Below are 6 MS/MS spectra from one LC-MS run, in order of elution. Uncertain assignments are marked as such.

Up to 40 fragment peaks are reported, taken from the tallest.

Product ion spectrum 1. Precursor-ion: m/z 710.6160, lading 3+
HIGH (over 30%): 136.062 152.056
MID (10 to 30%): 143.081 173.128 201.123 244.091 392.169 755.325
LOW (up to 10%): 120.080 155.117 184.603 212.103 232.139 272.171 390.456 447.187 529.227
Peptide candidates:
1) AAS[Phospho]IENVLQDSS[Phospho]PEHC[Carbamidomethyl]GR - 40%
2) AASIENVLQDS[Phospho]S[Phospho]PEHC[Carbamidomethyl]GR - 35%
3) AAS[Phospho]IENVLQDS[Phospho]SPEHC[Carbamidomethyl]GR - 10%
Fragment matches for the first candidate: 143.081 -> b2 | 212.103 -> b3-H3PO4 | 232.139 -> y2 | 392.169 -> y3 | 529.227 -> y4 | 755.325 -> y6

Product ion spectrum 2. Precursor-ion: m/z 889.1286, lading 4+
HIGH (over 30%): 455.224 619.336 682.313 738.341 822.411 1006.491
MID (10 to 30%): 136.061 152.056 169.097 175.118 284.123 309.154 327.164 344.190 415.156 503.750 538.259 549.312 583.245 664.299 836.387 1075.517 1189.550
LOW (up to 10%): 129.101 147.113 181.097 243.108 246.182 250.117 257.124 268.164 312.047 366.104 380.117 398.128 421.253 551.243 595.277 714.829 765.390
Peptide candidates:
1) GGQGDPAVPTQQPADPST[Phospho]PEQQNS[Phospho]PSGSEQFVR - 45%
2) GGQGDPAVPTQQPADPS[Phospho]TPEQQNS[Phospho]PSGSEQFVR - 25%
3) GGQGDPAVPT[Phospho]QQPADPSTPEQQNS[Phospho]PSGSEQFVR - 20%
Fragment matches for the first candidate: 169.097 -> int. PA | 175.118 -> y1 | 243.108 -> b3 | 257.124 -> int. QQ | 268.164 -> int. PAV | 284.123 -> int. DPA | 309.154 -> int. PTQ-H2O | 327.164 -> int. PTQ | 366.104 -> int. PST[Phospho] | 398.128 -> b5-NH3 | 415.156 -> b5 | 421.253 -> y3 | 455.224 -> y8++ | 503.750 -> y9++ | 538.259 -> y10-H3PO4++ | 549.312 -> y4 | 583.245 -> b7 | 595.277 -> y11-H3PO4++ | 664.299 -> b8-H2O | 682.313 -> b8 | 765.390 -> y6 | 822.411 -> y7 | 836.387 -> y15-H3PO4++ | 1006.491 -> y9 | 1075.517 -> y10-H3PO4 | 1189.550 -> y11-H3PO4

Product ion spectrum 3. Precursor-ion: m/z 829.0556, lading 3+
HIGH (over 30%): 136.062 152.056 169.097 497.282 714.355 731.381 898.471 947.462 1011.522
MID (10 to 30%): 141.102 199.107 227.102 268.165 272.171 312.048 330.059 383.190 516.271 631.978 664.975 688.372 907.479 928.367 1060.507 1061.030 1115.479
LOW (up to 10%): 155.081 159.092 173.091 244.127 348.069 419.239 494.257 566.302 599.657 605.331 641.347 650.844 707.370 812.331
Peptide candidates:
1) APVPEPGLDLSLS[Phospho]PRPDS[Phospho]PQPR - 75%
2) APVPEPGLDLS[Phospho]LSPRPDS[Phospho]PQPR - 15%
Fragment matches for the first candidate: 141.102 -> a2 | 169.097 -> b2 | 268.165 -> b3 | 272.171 -> y2 | 383.190 -> int. PGLD | 494.257 -> b5 | 497.282 -> y4 | 516.271 -> y9-H3PO4++ | 566.302 -> y5-H3PO4 | 947.462 -> y17-H3PO4++ | 1060.507 -> y19-H3PO4++

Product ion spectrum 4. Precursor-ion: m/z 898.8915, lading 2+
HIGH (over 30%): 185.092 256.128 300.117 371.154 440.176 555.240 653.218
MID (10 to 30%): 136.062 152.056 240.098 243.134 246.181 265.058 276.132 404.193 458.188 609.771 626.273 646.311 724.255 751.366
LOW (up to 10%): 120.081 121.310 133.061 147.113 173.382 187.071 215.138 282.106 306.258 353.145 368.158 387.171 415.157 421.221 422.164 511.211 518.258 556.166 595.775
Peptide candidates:
1) LEFQQQLGEAPSDAS[Phospho]P - 99%
Chemical formula: C74H114N19O31P | Precursor mass error: +1.0 ppm | Share of listed intensity explained: 67%
Fragment matches: 120.081 -> Imm-F | 185.092 -> y2-H3PO4 | 187.071 -> int. GE | 215.138 -> a2 | 243.134 -> b2 | 256.128 -> y3-H3PO4 | 265.058 -> y2-H2O | 276.132 -> int. FQ | 282.106 -> int. PSD-H2O | 300.117 -> int. PSD | 371.154 -> y4-H3PO4 | 404.193 -> int. FQQ | 458.188 -> y5-H3PO4 | 518.258 -> b4 | 555.240 -> y6-H3PO4 | 556.166 -> y5 | 626.273 -> y7-H3PO4 | 653.218 -> y6 | 724.255 -> y7

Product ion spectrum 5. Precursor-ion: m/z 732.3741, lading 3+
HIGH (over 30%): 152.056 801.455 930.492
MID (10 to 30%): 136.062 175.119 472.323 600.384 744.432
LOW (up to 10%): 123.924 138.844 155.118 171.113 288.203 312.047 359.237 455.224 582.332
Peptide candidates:
1) AGS[Phospho]ATVLSGSIAGLEGGSQLALR - 30%
2) AGSAT[Phospho]VLSGSIAGLEGGSQLALR - 25%
3) AGSATVLSGS[Phospho]IAGLEGGSQLALR - 15%
4) AGSATVLS[Phospho]GSIAGLEGGSQLALR - 15%
Fragment matches for the first candidate: 171.113 -> int. GL | 175.119 -> y1 | 288.203 -> y2 | 359.237 -> y3 | 472.323 -> y4 | 600.384 -> y5 | 744.432 -> y7 | 801.455 -> y8 | 930.492 -> y9

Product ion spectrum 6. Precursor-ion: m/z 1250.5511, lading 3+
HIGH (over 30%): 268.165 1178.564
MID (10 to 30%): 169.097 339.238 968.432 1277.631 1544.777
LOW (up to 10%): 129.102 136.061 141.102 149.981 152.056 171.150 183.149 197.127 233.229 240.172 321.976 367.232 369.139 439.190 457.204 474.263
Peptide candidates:
1) QEQAPVEDAGPTGANEDDS[Phospho]DVPAVVPLSEYDAVER - 40%
2) QEQAPVEDAGPT[Phospho]GANEDDSDVPAVVPLSEYDAVER - 20%
Fragment matches for the first candidate: 141.102 -> int. AP-CO | 169.097 -> int. AP | 197.127 -> int. PV | 268.165 -> int. APV | 367.232 -> int. VPAV | 369.139 -> b3-NH3 | 439.190 -> b4-H2O | 457.204 -> b4 | 474.263 -> y4 | 968.432 -> b9 | 1178.564 -> y10 | 1277.631 -> y11 | 1544.777 -> y14

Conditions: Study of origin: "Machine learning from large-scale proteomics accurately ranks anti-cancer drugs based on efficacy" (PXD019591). The material is from Homo sapiens. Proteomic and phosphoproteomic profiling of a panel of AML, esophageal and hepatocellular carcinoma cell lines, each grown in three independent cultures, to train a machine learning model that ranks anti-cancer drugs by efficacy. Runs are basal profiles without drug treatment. Experimental condition: material: cancer cell line. The digestion used trypsin. Data were collected on Q Exactive Plus.